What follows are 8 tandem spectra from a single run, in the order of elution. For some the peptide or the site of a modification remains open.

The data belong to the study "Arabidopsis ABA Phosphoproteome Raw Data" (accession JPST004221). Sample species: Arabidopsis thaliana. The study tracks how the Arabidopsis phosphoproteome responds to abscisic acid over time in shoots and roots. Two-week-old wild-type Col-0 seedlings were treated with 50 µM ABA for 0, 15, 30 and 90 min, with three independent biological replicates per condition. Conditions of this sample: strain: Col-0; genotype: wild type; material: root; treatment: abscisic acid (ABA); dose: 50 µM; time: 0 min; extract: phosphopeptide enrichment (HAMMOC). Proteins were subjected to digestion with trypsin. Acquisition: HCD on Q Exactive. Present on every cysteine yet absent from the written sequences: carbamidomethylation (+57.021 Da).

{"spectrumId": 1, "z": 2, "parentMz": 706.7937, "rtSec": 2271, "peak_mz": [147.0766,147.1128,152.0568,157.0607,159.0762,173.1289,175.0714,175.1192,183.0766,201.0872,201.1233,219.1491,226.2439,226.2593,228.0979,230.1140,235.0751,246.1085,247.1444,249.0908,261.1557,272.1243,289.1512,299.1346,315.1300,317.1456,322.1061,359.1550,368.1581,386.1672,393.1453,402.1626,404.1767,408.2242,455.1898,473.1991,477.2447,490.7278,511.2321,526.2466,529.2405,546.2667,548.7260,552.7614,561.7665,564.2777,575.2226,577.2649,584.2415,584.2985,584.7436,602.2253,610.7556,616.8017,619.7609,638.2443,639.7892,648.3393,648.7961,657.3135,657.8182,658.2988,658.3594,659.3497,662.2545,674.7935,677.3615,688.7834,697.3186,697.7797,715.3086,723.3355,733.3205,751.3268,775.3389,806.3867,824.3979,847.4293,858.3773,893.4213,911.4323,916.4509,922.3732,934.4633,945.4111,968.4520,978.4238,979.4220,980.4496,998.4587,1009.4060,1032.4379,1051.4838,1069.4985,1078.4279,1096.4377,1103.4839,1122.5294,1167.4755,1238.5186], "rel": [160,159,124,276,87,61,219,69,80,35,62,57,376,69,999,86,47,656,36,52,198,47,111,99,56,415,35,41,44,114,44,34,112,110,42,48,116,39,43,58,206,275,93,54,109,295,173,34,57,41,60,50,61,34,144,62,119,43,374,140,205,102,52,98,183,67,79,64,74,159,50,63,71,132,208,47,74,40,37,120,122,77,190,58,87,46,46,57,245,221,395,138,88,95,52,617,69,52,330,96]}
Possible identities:
  SSAASSM[Oxidation]ISS[Phospho]FNK, confident, 99%
Modified residues: oxidation on M7 and phosphorylation on S10
Precursor error: +2.7 ppm
Order not fixed by the main ion series: none
Ions assigned:
m/z 228.0979: b3-H2O
m/z 246.1085: b3
m/z 1096.4377: y9
m/z 317.1456: b4
m/z 1009.4060: y8
m/z 1167.4755: y10
m/z 564.2777: y5-H3PO4
m/z 157.0607: b2-H2O
m/z 998.4587: y9-H3PO4
m/z 175.0714: b2
m/z 775.3389: y6
m/z 261.1557: y2
m/z 922.3732: y7
m/z 662.2545: y5
m/z 575.2226: y4
m/z 147.0766: a2
m/z 697.7797: precursor-H2O++
m/z 147.1128: y1
m/z 619.7609: y11++
m/z 1032.4379: y9-CH4SO
m/z 751.3268: b8
m/z 911.4323: y8-H3PO4
m/z 477.2447: y4-H3PO4
m/z 386.1672: b5-H2O
m/z 404.1767: b5
m/z 289.1512: a4
m/z 408.2242: y3
m/z 299.1346: b4-H2O
m/z 1238.5186: y11
m/z 1069.4985: y10-H3PO4
m/z 548.7260: y9++
m/z 159.0762: int SA
m/z 945.4111: y8-CH4SO
m/z 230.1140: int SAA
m/z 677.3615: y6-H3PO4
m/z 824.3979: y7-H3PO4
m/z 733.3205: b8-H2O
m/z 1103.4839: y10-CH4SO
m/z 674.7935: precursor-CH4SO++
m/z 723.3355: a8
m/z 638.2443: b7
m/z 201.1233: int IS
m/z 173.1289: int IS-CO
m/z 610.7556: y11-H2O++
m/z 584.7436: y10++ isotope
m/z 584.2415: y10++
m/z 1078.4279: y9-H2O
m/z 473.1991: b6-H2O
m/z 235.0751: int SM[Oxidation]
m/z 393.1453: int ASSM[Oxidation]
m/z 858.3773: y7-CH4SO
m/z 322.1061: int SSM[Oxidation]

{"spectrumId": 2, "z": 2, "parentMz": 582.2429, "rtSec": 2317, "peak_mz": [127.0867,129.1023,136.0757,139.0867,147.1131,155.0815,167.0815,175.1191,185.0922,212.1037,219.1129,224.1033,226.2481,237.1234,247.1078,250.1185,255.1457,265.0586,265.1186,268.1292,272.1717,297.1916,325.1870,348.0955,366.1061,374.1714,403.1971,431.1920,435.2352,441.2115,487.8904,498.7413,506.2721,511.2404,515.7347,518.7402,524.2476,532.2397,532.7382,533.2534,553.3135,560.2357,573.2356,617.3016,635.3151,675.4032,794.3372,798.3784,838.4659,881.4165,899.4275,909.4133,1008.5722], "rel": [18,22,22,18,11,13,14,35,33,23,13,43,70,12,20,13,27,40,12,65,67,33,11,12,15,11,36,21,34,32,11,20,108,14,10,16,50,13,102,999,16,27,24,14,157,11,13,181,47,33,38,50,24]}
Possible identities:
  S[Phospho]PTYEAYPR, confident, 99%
Modified residues: phosphorylation on S1
Precursor error: +1.4 ppm
Order not fixed by the main ion series: none
Ions assigned:
m/z 533.2534: precursor-H3PO4++
m/z 798.3784: y6
m/z 635.3151: y5
m/z 506.2721: y4
m/z 272.1717: y2
m/z 268.1292: b3-H3PO4
m/z 265.0586: b2
m/z 899.4275: y7
m/z 175.1191: y1
m/z 435.2352: y3
m/z 881.4165: y7-H2O
m/z 441.2115: y7-H2O++
m/z 255.1457: y2-NH3
m/z 560.2357: b5-H3PO4
m/z 573.2356: precursor-H2O++
m/z 136.0757: immonium Y
m/z 431.1920: b4-H3PO4
m/z 247.1078: int TY-H2O
m/z 498.7413: y8++
m/z 366.1061: b3
m/z 617.3016: y5-H2O
m/z 167.0815: b2-H3PO4
m/z 794.3372: b7-H3PO4
m/z 348.0955: b3-H2O
m/z 237.1234: int TY-CO
m/z 265.1186: int TY

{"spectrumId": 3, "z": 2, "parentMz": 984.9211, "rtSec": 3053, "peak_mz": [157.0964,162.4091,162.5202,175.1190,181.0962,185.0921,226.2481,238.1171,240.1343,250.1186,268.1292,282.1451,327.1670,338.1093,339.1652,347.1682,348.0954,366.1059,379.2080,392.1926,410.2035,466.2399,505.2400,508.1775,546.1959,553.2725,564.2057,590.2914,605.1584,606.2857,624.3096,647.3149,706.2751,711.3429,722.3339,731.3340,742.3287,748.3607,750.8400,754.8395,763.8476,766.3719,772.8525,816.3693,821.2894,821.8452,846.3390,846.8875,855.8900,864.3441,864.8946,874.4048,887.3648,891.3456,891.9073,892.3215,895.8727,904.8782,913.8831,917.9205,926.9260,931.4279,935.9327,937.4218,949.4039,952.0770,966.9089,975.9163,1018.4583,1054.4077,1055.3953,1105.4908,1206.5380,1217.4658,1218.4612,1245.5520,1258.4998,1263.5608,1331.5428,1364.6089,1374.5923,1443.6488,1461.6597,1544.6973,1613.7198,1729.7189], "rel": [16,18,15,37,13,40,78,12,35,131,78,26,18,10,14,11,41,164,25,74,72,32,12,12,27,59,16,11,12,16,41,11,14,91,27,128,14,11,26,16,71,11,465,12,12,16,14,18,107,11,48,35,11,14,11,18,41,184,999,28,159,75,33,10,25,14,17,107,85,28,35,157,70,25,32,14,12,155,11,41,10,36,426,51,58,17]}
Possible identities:
  AAPST[Phospho]PTGTSSGYSASSGFR, confident, 99%
Modified residues: phosphorylation on T5
Precursor error: +0.7 ppm
Order not fixed by the main ion series: G18-F19
Ions assigned:
m/z 913.8831: y18++
m/z 772.8525: y16-H3PO4++
m/z 1461.6597: y15
m/z 904.8782: y18-H2O++
m/z 366.1059: int PST[Phospho]
m/z 1105.4908: y11
m/z 1263.5608: y13
m/z 731.3340: y15++
m/z 975.9163: precursor-H2O++
m/z 711.3429: y7
m/z 1018.4583: y10
m/z 931.4279: y9
m/z 410.2035: b5-H3PO4
m/z 1206.5380: y12
m/z 553.2725: y5
m/z 1544.6973: y16-H3PO4
m/z 864.8946: y18-H3PO4++
m/z 624.3096: y6
m/z 1364.6089: y14
m/z 348.0954: int PST[Phospho]-H2O
m/z 185.0921: int PS
m/z 175.1190: y1
m/z 1443.6488: y15-H2O
m/z 240.1343: b3
m/z 874.4048: y8
m/z 935.9327: precursor-H3PO4++
m/z 466.2399: y4
m/z 722.3339: y15-H2O++
m/z 949.4039: y19++
m/z 379.2080: y3
m/z 327.1670: b4
m/z 1729.7189: y17
m/z 821.8452: y16++
m/z 157.0964: int PS-CO
m/z 564.2057: int PST[Phospho]PT
m/z 706.2751: b7
m/z 1245.5520: y13-H2O
m/z 846.3390: b9-H2O
m/z 816.3693: y17-H3PO4++
m/z 508.1775: b5
m/z 1258.4998: b13
m/z 864.3441: b9
m/z 766.3719: b9-H3PO4

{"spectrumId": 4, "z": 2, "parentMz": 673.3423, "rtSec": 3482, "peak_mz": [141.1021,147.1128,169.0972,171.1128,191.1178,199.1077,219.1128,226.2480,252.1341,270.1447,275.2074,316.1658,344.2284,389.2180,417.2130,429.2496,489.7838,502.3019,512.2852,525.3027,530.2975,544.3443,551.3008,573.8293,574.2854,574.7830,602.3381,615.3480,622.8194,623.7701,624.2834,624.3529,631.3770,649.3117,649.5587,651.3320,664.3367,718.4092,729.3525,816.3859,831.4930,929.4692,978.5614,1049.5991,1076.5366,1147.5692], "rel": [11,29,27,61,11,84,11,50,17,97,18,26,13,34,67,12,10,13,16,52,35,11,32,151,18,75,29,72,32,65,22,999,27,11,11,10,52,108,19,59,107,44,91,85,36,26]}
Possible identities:
  TPAFLSSSLS[Phospho]KK, likely, 80%
  TPAFLSSS[Phospho]LSKK, unlikely, 15%
  TPAFLSS[Phospho]SLSKK, unlikely, 5%
The fragments leave the site open.
Ions assigned for the leading candidate:
m/z 624.3529: precursor-H3PO4++
m/z 573.8293: y11-H3PO4++
m/z 718.4092: y7-H3PO4
m/z 831.4930: y8-H3PO4
m/z 270.1447: b3
m/z 978.5614: y9-H3PO4
m/z 1049.5991: y10-H3PO4
m/z 199.1077: b2
m/z 417.2130: b4
m/z 171.1128: a2
m/z 816.3859: y7
m/z 525.3027: y10-H3PO4++
m/z 664.3367: precursor-H2O++
m/z 929.4692: y8
m/z 1076.5366: y9
m/z 530.2975: b5
m/z 389.2180: a4
m/z 622.8194: y11++
m/z 551.3008: b11-H3PO4++
m/z 147.1128: y1
m/z 169.0972: int PA
m/z 631.3770: y6-H3PO4
m/z 316.1658: int PAF
m/z 1147.5692: y10
m/z 729.3525: y6
m/z 574.2854: y10++
m/z 275.2074: y2
m/z 252.1341: b3-H2O
m/z 512.2852: b5-H2O
m/z 502.3019: a5
m/z 344.2284: y3-H3PO4
m/z 429.2496: int PAFL
m/z 544.3443: y5-H3PO4
m/z 191.1178: int AF-CO
m/z 219.1128: int AF
m/z 141.1021: int PA-CO
m/z 489.7838: y9-H3PO4++

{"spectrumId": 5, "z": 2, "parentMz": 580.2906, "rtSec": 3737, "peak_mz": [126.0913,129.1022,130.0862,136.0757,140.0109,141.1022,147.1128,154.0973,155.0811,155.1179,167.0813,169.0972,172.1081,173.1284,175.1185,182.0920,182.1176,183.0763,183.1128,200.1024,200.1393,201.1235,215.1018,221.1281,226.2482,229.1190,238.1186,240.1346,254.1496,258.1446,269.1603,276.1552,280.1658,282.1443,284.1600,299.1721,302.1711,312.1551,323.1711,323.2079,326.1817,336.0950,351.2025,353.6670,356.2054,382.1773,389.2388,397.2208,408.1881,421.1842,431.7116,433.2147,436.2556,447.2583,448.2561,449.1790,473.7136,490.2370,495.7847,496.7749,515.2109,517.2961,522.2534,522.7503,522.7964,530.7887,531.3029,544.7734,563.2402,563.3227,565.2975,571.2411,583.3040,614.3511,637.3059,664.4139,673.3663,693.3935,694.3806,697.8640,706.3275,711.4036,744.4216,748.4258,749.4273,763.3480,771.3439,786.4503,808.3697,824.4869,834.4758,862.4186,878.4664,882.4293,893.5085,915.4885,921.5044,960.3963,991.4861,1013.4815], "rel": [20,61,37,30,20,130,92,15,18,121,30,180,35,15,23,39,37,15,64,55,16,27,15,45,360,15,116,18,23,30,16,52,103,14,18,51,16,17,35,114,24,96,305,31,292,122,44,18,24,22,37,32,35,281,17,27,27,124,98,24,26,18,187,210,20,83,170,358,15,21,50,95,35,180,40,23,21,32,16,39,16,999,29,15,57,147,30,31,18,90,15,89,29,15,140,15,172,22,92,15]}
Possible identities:
  APS[Phospho]LPPQIEK, confident, 99%
Modified residues: phosphorylation on S3
Precursor error: -1.7 ppm
Order not fixed by the main ion series: none
Ions assigned:
m/z 711.4036: y6
m/z 544.7734: y9++
m/z 351.2025: b4-H3PO4
m/z 356.2054: y6++
m/z 447.2583: y8-H3PO4++
m/z 614.3511: y5
m/z 169.0972: b2
m/z 531.3029: precursor-H3PO4++
m/z 893.5085: y8-H3PO4
m/z 141.1022: a2
m/z 238.1186: b3-H3PO4
m/z 495.7847: y9-H3PO4++
m/z 336.0950: b3
m/z 147.1128: y1
m/z 991.4861: y8
m/z 824.4869: y7
m/z 129.1022: y1-H2O
m/z 276.1552: y2
m/z 565.2975: int PPQIE
m/z 389.2388: y3
m/z 130.0862: y1-NH3
m/z 323.1711: int PPQ
m/z 436.2556: int LPPQ
m/z 693.3935: y6-H2O
m/z 786.4503: b8-H3PO4
m/z 258.1446: y2-H2O
m/z 771.3439: b7
m/z 449.1790: b4
m/z 421.1842: a4
m/z 673.3663: b7-H3PO4
m/z 517.2961: y4
m/z 448.2561: b5-H3PO4
m/z 694.3806: y6-NH3
m/z 915.4885: b9-H3PO4

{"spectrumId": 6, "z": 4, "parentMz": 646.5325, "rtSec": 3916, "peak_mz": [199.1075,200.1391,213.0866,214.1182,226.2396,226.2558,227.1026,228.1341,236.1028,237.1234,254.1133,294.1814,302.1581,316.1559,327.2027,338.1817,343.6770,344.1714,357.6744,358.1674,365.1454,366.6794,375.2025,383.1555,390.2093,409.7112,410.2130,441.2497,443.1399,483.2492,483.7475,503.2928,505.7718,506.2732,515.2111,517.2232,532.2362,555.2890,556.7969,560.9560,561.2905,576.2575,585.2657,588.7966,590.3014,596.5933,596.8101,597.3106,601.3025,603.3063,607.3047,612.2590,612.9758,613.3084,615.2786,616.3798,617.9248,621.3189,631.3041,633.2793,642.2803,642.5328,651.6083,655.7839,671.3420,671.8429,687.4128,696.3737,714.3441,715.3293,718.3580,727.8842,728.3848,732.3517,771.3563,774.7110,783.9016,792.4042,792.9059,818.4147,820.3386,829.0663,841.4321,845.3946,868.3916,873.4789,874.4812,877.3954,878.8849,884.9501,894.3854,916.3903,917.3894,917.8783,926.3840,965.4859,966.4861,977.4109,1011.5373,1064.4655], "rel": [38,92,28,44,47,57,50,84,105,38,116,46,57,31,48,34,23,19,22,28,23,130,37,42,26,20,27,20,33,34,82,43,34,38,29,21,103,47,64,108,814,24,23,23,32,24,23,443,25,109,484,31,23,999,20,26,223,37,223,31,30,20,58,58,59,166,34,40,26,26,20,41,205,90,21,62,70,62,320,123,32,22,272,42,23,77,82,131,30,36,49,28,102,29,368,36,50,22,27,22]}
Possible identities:
  SKDSNVTPDDDVSGM[Oxidation]RS[Phospho]PSAFFK, likely, 70%
  SKDSNVTPDDDVS[Phospho]GM[Oxidation]RSPSAFFK, unlikely, 15%
The fragments leave the site open.
Ions assigned for the leading candidate:
m/z 926.3840: y16++
m/z 617.9248: y16+++
m/z 631.3041: b6
m/z 877.3954: y16-H3PO4++
m/z 366.6794: b7++
m/z 603.3063: a6
m/z 532.2362: b5
m/z 732.3517: b7
m/z 651.6083: y17+++
m/z 655.7839: y11++
m/z 894.3854: y16-CH4SO++
m/z 294.1814: y2
m/z 696.3737: y6
m/z 199.1075: b2-NH3
m/z 443.1399: int PDDD
m/z 820.3386: y14++
m/z 316.1559: b6++
m/z 642.2803: precursor-NH3++++
m/z 917.8783: y16-NH3++
m/z 515.2111: b5-NH3
m/z 358.1674: b7-NH3++
m/z 714.3441: b7-H2O
m/z 715.3293: b7-NH3
m/z 357.6744: b7-H2O++
m/z 771.3563: y14-H3PO4++
m/z 642.5328: precursor-NH3++++ isotope
m/z 441.2497: y3

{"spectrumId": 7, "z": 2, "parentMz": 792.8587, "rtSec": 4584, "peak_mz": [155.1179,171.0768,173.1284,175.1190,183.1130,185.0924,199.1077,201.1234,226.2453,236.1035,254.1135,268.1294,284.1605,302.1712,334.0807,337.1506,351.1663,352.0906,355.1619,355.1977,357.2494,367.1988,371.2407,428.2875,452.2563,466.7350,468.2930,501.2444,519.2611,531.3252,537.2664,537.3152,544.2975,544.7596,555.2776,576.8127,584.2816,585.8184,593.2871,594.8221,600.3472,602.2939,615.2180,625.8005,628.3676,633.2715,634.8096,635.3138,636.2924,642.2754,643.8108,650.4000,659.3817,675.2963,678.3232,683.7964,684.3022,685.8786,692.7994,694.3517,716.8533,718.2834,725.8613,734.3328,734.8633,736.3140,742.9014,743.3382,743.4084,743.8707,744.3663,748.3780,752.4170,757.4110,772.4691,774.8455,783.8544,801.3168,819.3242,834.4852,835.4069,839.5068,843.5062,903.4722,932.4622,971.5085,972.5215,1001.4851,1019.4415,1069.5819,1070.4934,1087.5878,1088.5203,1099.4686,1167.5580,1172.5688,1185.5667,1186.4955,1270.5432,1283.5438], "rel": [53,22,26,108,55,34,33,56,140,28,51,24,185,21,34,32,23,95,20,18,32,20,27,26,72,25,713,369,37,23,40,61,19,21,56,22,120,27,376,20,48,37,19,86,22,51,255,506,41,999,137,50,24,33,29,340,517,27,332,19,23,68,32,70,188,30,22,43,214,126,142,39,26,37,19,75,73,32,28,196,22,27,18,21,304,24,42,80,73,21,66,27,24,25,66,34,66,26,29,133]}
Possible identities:
  ISTPSS[Phospho]PSLS[Phospho]PPVR, confident, 99%
Modified residues: phosphorylation on S6 and phosphorylation on S10
Precursor error: +1.9 ppm
Order not fixed by the main ion series: L9-S10, P12-V13
Ions assigned:
m/z 642.2754: y11++
m/z 468.2930: y4
m/z 684.3022: y12-H2O++ isotope
m/z 593.2871: y11-H3PO4++
m/z 501.2444: y9-H3PO4++
m/z 683.7964: y12-H2O++
m/z 692.7994: y12++
m/z 932.4622: y8
m/z 834.4852: y8-H3PO4
m/z 284.1605: b3-H2O
m/z 744.3663: precursor-H3PO4++ isotope
m/z 643.8108: y12-H3PO4++
m/z 1283.5438: y11
m/z 743.8707: precursor-H3PO4++
m/z 175.1190: y1
m/z 352.0906: int PSS[Phospho]
m/z 1001.4851: y9-H3PO4
m/z 1019.4415: b10-H3PO4
m/z 783.8544: precursor-H2O++
m/z 1185.5667: y11-H3PO4
m/z 537.3152: y5-H3PO4
m/z 201.1234: b2
m/z 555.2776: b6-H3PO4
m/z 183.1130: b2-H2O
m/z 633.2715: y11-H2O++
m/z 650.4000: y6-H3PO4
m/z 748.3780: y6
m/z 185.0924: int PS
m/z 334.0807: int PSS[Phospho]-H2O
m/z 199.1077: int TP
m/z 736.3140: y13++
m/z 819.3242: b8-H2O
m/z 371.2407: y3
m/z 1186.4955: y10
m/z 173.1284: a2
m/z 466.7350: y8++
m/z 1099.4686: y9
m/z 1088.5203: y10-H3PO4
m/z 835.4069: y7
m/z 544.7596: y10-H3PO4++
m/z 302.1712: b3

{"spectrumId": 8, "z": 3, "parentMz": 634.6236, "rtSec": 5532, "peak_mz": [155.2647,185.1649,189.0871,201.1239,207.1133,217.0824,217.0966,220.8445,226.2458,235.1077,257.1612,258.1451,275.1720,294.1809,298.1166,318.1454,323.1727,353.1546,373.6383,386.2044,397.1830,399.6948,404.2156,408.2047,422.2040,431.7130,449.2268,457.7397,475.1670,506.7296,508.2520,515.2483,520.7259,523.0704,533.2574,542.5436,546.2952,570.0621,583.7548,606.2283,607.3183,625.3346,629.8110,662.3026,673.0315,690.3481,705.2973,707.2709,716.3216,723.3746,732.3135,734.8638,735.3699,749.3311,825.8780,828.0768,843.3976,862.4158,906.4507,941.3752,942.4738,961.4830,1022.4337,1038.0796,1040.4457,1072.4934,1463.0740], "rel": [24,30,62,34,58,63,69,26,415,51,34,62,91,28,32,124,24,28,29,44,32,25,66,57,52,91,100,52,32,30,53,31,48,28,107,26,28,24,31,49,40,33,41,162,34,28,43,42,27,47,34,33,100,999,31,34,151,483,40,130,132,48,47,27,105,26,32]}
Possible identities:
  FSTPLGS[Phospho]GNVLSEEEQK, probable, 95%
Modified residues: phosphorylation on S7
Precursor error: +1.8 ppm
Order not fixed by the main ion series: F1-S2, T3-L5, G6-N9, Q16-K17
Ions assigned:
m/z 749.3311: y6
m/z 862.4158: y7
m/z 662.3026: y5
m/z 843.3976: b9-H3PO4
m/z 942.4738: b10-H3PO4
m/z 941.3752: b9
m/z 318.1454: b3-H2O
m/z 533.2574: y4
m/z 1040.4457: b10
m/z 275.1720: y2
m/z 431.7130: y7++
m/z 217.0966: b2-H2O
m/z 404.2156: y3
m/z 217.0824: int SE
m/z 258.1451: y2-NH3
m/z 189.0871: int ST
m/z 207.1133: a2
m/z 235.1077: b2
m/z 606.2283: int PLGS[Phospho]GN
m/z 961.4830: y8
m/z 1022.4337: b10-H2O
m/z 386.2044: y3-H2O
m/z 257.1612: y2-H2O
m/z 732.3135: y6-NH3
m/z 201.1239: int LS
m/z 734.8638: y14-H3PO4++
m/z 475.1670: int SEEE
m/z 515.2483: y4-H2O
m/z 546.2952: b5